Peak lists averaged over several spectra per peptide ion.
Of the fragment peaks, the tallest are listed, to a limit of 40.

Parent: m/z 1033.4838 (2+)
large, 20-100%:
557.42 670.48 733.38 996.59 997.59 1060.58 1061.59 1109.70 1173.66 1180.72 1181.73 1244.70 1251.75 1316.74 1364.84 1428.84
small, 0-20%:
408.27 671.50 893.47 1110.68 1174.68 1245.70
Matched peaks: y5 at 557.42, y6 at 670.48, y10 at 1060.58, y11 at 1173.66, y12 at 1244.70, y14 at 1428.84, b8 at 893.47, b6-H2O at 733.38, y6 13C at 671.50, y10 13C at 1061.59, y11 13C at 1174.68, y12 13C at 1245.70
Likeliest peptide: ETM(+15.99)EMLAALGM(+15.99)ADLPGVER
Reliability: low, 45%
Not ruled out: ETMEM(+15.99)LAALGM(+15.99)ADLPGVER (low, 45%)
The site of the modification is ambiguous.

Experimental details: The sample is from Zea mays. For these spectra the fragmentation method was HCD. Fragment tolerance: 0.5 m/z.